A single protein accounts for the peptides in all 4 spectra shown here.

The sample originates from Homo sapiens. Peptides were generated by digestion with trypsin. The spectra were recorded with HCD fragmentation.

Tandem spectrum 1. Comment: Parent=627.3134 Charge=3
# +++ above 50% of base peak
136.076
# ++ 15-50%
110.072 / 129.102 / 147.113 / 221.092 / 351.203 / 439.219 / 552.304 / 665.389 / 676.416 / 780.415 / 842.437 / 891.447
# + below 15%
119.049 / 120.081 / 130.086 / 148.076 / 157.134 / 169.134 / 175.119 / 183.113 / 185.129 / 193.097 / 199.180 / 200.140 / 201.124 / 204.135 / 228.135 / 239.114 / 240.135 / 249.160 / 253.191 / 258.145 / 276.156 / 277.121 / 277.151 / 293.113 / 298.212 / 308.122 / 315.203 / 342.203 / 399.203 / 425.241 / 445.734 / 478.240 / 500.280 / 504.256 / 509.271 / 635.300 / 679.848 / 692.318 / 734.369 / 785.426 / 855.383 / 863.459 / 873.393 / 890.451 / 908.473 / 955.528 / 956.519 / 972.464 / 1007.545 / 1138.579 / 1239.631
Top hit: YGSPVHTMVQN(deam)IIYEK
Confidence in the match: 0.99
Fragment matches:
147.113 → y1
276.156 → y2
439.219 → y3
552.304 → y4
665.389 → y5
780.415 → y6
908.473 → y7
1007.545 → y8
1138.579 → y9
1239.631 → y10
221.092 → b2
308.122 → b3
873.393 → b8
972.464 → b9
129.102 → y1-H2O
130.086 → y1-NH3
258.145 → y2-H2O
891.447 → y7-NH3
445.734 → y7-H2O 2+
679.848 → y11-H2O 2+
855.383 → b8-H2O
193.097 → a2
200.140 → internal VQ-CO
228.135 → internal VQ
239.114 → internal HT
293.113 → internal YE
342.203 → internal N(deam)II
110.072 → immonium H
136.076 → immonium Y

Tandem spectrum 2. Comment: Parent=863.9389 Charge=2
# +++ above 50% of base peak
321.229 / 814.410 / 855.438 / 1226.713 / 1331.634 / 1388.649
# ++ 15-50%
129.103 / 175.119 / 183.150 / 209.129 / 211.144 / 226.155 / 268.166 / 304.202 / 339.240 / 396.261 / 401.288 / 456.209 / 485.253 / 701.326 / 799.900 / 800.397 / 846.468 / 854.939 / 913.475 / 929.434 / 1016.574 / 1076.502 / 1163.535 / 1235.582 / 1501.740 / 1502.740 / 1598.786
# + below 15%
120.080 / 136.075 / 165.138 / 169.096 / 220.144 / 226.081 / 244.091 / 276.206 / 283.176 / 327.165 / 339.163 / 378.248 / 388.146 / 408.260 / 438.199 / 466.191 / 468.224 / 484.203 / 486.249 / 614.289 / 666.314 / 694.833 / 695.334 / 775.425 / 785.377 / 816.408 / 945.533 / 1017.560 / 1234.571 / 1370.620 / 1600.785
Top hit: KPLGPASFN(deam)LSEYFR
Confidence in the match: 0.90
Fragment matches:
175.119 → y1
485.253 → y3
614.289 → y4
701.326 → y5
814.410 → y6
929.434 → y7
1076.502 → y8
1163.535 → y9
1234.571 → y10
1331.634 → y11
666.314 → y11 2+
1388.649 → y12
694.833 → y12 2+
1501.740 → y13
1598.786 → y14
799.900 → y14 2+
226.155 → b2
339.240 → b3
396.261 → b4
913.475 → b9
468.224 → y3-NH3
456.209 → y7-H2O 2+
1370.620 → y12-H2O
209.129 → b2-NH3
321.229 → b3-H2O
378.248 → b4-H2O
854.939 → p-H2O 2+
855.438 → p-NH3 2+
169.096 → internal PA
183.150 → internal PL-CO
211.144 → internal PL
268.166 → internal PLG
120.080 → immonium F
136.075 → immonium Y
800.397 → y14 2+ isotope
1235.582 → y10 isotope
1502.740 → y13 isotope

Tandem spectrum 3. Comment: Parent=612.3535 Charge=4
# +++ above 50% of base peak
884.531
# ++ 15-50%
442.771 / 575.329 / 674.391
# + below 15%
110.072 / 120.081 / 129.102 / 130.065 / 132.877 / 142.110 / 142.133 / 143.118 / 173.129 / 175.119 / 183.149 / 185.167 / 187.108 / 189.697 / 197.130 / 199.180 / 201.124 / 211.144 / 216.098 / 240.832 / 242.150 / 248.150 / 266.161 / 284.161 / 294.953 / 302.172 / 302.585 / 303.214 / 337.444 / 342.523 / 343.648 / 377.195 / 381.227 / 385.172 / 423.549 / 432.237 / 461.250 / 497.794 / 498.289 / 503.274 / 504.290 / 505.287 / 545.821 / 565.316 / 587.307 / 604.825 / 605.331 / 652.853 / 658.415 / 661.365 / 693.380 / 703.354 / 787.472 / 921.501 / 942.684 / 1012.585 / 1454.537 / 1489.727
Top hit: HKWIQIDVTSLLQPLVASNKR
Confidence in the match: 0.99
Fragment matches:
175.119 → y1
303.214 → y2
504.290 → y4
575.329 → y5
674.391 → y6
787.472 → y7
884.531 → y8
442.771 → y8 2+
1012.585 → y9
266.161 → b2
565.316 → b4
693.380 → b5
921.501 → b7
461.250 → b7 2+
604.825 → b10 2+
661.365 → b11 2+
497.794 → y9-H2O 2+
498.289 → y9-NH3 2+
248.150 → b2-H2O
652.853 → b11-NH3 2+
173.129 → internal VT-CO
183.149 → internal PL-CO
201.124 → internal VT
211.144 → internal PL
242.150 → internal IQ
284.161 → internal TSL-H2O
302.172 → internal TSL
110.072 → immonium H
605.331 → b10 2+ isotope

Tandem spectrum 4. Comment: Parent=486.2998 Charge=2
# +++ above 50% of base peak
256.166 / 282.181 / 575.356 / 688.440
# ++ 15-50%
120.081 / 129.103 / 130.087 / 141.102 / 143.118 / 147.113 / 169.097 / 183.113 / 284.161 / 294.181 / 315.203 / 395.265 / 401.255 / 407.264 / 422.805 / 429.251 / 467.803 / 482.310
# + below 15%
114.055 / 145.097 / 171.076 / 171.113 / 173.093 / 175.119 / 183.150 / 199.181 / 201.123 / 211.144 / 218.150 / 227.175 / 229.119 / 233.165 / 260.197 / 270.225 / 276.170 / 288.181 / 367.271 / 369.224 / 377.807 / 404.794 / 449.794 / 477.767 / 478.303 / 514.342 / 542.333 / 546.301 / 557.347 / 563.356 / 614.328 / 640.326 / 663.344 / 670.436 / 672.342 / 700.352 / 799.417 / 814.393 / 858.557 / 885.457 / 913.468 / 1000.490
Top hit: (ac)-AGLLPALFK
Confidence in the match: 0.99
Fragment matches:
147.113 → y1
294.181 → y2
407.264 → y3
478.303 → y4
575.356 → y5
288.181 → y5 2+
688.440 → y6
114.055 → b1
171.076 → b2
284.161 → b3
129.103 → y1-H2O
130.087 → y1-NH3
276.170 → y2-H2O
256.166 → a3
141.102 → internal PA-CO
143.118 → internal GL-CO
169.097 → internal PA
171.113 → internal GL
183.150 → internal LP-CO
199.181 → internal LL-CO
211.144 → internal LP
227.175 → internal LL
282.181 → internal LPA
395.265 → internal LLPA
429.251 → internal PALF
120.081 → immonium F

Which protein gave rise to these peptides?
Growth/differentiation factor 9 (GDF9, O60383).

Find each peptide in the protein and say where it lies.
AGLLPALFK (59-67), HKWIQIDVTSLLQPLVASNKR (209-229), KPLGPASFNLSEYFR (330-344), YGSPVHTMVQNIIYEK (394-409).

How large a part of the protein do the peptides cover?
Covered: 61 of 454 residues = 13%.